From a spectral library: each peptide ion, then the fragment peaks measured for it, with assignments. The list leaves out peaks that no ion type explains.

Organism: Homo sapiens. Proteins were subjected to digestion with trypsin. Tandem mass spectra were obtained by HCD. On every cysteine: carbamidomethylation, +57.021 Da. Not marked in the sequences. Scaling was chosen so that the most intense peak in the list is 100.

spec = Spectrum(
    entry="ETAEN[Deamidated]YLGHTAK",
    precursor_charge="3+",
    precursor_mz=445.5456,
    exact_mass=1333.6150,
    peakList={102.055: (49, "a(1)"), 110.072: (13, "imm. H"), 129.103: (22, "y(1)-H2O"), 130.087: (14, "y(1)-NH3"), 136.076: (62, "imm. Y"), 145.097: (16, "internal-TA-CO"), 147.113: (28, "y(1)"), 155.082: (15, "internal-TA-H2O"), 173.092: (59, "internal-TA"), 201.087: (44, "internal-AE"), 203.103: (12, "a(2)"), 213.087: (23, "b(2)-H2O"), 218.150: (11, "y(2)"), 228.632: (5, "y(4)++"), 231.097: (6, "b(2)"), 239.116: (7, "internal-HT"), 251.103: (69, "internal-N[Deamidated]Y-CO"), 257.143: (9, "y(5)++"), 279.098: (25, "internal-N[Deamidated]Y"), 284.124: (8, "b(3)-H2O"), 296.135: (11, "internal-GHT"), 308.172: (7, "internal-LGH"), 313.685: (20, "y(6)++"), 319.198: (23, "y(3)"), 367.173: (7, "internal-GHTA"), 395.216: (23, "y(7)++"), 409.220: (6, "internal-LGHT"), 438.246: (7, "y(4)-H2O"), 443.725: (8, "y(8)-H2O++"), 452.730: (38, "y(8)++"), 456.257: (15, "y(4)"), 495.268: (12, "y(5)-H2O"), 508.246: (56, "y(9)-H2O++"), 513.278: (100, "y(5)"), 517.252: (8, "y(9)++"), 552.773: (5, "y(10)++"), 608.352: (11, "y(6)-H2O"), 626.363: (82, "y(6)"), 789.424: (16, "y(7)"), 904.453: (33, "y(8)")}
)
Estimated confidence: 0.99

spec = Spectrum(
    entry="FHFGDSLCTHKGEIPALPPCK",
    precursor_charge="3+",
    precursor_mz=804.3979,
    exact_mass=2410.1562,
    peakList={110.072: (22, "imm. H"), 120.082: (12, "imm. F"), 129.103: (12, "y(1)-H2O"), 257.141: (22, "a(2)"), 285.136: (100, "b(2)"), 307.145: (5, "y(2)"), 404.198: (16, "y(3)"), 432.206: (22, "b(3)"), 501.252: (83, "y(4)"), 604.256: (5, "b(5)"), 665.809: (5, "b(11)++"), 755.373: (11, "y(20)+++"), 758.836: (5, "b(13)++"), 782.429: (19, "y(7)"), 815.385: (13, "b(14)++"), 899.416: (10, "b(16)++"), 904.456: (5, "y(16)++"), 955.971: (8, "b(17)++"), 956.475: (12, "b(17)++ isotope"), 990.493: (11, "y(18)++"), 1064.031: (35, "y(19)++"), 1081.575: (13, "y(10)"), 1629.770: (6, "b(14)")}
)
Estimated confidence: 0.99

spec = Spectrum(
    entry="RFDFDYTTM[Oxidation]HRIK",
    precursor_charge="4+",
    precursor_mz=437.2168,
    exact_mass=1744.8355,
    peakList={110.072: (17, "imm. H"), 112.087: (4, "imm. R-NH3"), 120.081: (98, "imm. F"), 129.102: (23, "y(1)-H2O"), 130.086: (19, "y(1)-NH3"), 136.076: (60, "imm. Y"), 147.113: (23, "y(1)"), 260.197: (6, "y(2)"), 263.102: (7, "internal-FD"), 276.181: (5, "a(2)"), 304.176: (13, "b(2)"), 318.699: (4, "y(5)-CH4SO++"), 350.700: (3, "y(5)++"), 369.225: (8, "y(6)-CH4SO++"), 401.225: (13, "y(6)++"), 402.177: (4, "b(3)-NH3"), 416.298: (8, "y(3)"), 419.204: (100, "b(3)"), 419.748: (16, "y(7)-CH4SO++"), 442.743: (4, "y(7)-H2O++"), 451.748: (31, "y(7)++"), 501.281: (12, "y(8)-CH4SO++"), 524.275: (6, "y(8)-H2O++"), 533.281: (23, "y(8)++"), 538.278: (4, "a(4)"), 553.358: (13, "y(4)"), 558.795: (6, "y(9)-CH4SO++"), 566.273: (26, "b(4)"), 581.790: (5, "y(9)-H2O++"), 590.791: (9, "y(9)++"), 636.394: (9, "y(5)-CH4SO"), 663.289: (3, "b(5)-H2O"), 681.300: (33, "b(5)"), 700.393: (4, "y(5)"), 737.443: (7, "y(6)-CH4SO"), 801.444: (6, "y(6)")}
)
Estimated confidence: 0.99

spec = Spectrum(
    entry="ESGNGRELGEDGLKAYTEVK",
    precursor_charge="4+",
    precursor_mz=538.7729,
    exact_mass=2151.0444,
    peakList={102.056: (44, "a(1)"), 129.103: (100, "y(1)-H2O"), 130.087: (29, "y(1)-NH3"), 136.077: (21, "imm. Y"), 147.114: (46, "y(1)"), 159.077: (10, "internal-GE-CO"), 172.071: (9, "internal-GN"), 187.072: (11, "internal-GE"), 199.073: (41, "b(2)-H2O"), 246.183: (61, "y(2)"), 419.739: (15, "y(7)++"), 504.794: (36, "y(9)++"), 562.305: (29, "y(10)++"), 588.979: (46, "y(16)+++"), 626.831: (11, "y(11)++"), 626.991: (9, "y(17)+++"), 639.337: (17, "y(5)"), 646.002: (40, "y(18)+++"), 655.339: (69, "y(12)++"), 675.012: (18, "y(19)+++"), 693.349: (36, "y(6)-NH3"), 710.376: (44, "y(6)"), 838.475: (18, "y(7)")}
)
Estimated confidence: 0.99